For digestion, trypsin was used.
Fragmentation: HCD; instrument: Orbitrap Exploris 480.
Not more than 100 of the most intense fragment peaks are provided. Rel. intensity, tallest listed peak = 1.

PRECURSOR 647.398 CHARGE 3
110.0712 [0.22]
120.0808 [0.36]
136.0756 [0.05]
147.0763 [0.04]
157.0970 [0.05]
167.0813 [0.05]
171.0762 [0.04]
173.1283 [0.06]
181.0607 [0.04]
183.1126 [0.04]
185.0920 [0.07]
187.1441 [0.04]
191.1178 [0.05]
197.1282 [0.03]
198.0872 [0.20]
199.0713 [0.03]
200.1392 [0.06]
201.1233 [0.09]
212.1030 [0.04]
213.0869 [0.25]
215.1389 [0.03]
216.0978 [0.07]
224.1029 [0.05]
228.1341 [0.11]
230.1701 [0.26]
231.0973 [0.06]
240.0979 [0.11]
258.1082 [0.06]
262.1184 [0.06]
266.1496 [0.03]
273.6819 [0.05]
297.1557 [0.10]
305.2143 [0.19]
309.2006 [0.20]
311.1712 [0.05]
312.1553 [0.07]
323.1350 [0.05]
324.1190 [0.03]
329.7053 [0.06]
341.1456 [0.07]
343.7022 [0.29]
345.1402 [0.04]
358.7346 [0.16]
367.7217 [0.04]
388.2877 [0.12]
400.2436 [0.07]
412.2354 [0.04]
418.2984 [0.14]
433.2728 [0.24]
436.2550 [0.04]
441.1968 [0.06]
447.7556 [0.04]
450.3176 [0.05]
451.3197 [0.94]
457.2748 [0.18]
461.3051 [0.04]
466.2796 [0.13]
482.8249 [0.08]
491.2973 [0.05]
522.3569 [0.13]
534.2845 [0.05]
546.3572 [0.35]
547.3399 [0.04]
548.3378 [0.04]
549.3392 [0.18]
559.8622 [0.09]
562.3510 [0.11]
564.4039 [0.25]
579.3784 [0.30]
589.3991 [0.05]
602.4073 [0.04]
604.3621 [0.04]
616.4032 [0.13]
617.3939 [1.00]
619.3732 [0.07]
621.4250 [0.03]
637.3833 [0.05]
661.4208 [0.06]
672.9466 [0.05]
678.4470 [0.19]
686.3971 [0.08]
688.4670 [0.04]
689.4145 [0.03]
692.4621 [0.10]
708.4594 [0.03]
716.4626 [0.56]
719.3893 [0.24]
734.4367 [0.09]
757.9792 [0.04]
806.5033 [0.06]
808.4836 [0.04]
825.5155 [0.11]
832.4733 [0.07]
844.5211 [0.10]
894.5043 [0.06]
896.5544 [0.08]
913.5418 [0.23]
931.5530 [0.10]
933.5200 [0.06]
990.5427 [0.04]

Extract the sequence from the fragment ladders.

The 3+ precursor ion, m/z 647.398, has neutral mass 1939.172 Da.

Beginning at water plus a proton (19.018), read the y ions from the C-terminus:
y1 451.3197: +432.3019 = K(+304.21)
y2 564.4039: +113.0842 = L/I
y3 678.4470: +114.0431 = N
y4 825.5155: +147.0685 = F
y5 896.5544: +71.0389 = A
Mass difference, last y ion to MH+: 1043.63 = a gap, not read here

b series (read from the N-terminus; start 1.007, a proton):
b1 433.2728: +432.2655 = Q with the terminal +304.21
b2 546.3572: +113.0844 = L/I
b3 617.3939: +71.0367 = A
b4 716.4626: +99.0687 = V
b5 844.5211: +128.0585 = Q
b6 931.5530: +87.0319 = S

Given the precursor mass, the b ion at 931.5530 and the y ion at 896.5544 break bonds that are 113.08 apart: L/I

The peptide in the match is [TMTpro]-QLAVQSLAFNLK[TMTpro], at 1939.175 Da by calculation. Caveat: nothing in these steps tells L from I.

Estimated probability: 99%
Matched peaks:
120.0808 → immonium F
173.1283 → SL-CO internal
183.1126 → SL-H2O internal
198.0872 → QS-H2O internal
200.1392 → VQ-CO internal
201.1233 → SL internal
216.0978 → QS internal
228.1341 → VQ internal
262.1184 → FN internal
305.2143 → cleaved tag
433.2728 → b1
451.3197 → y1
546.3572 → b2
564.4039 → y2
589.3991 → a3
617.3939 → b3
661.4208 → y3-NH3
678.4470 → y3
688.4670 → a4
716.4626 → b4
808.4836 → y4-NH3
825.5155 → y4
844.5211 → b5
896.5544 → y5
913.5418 → b6-H2O
931.5530 → b6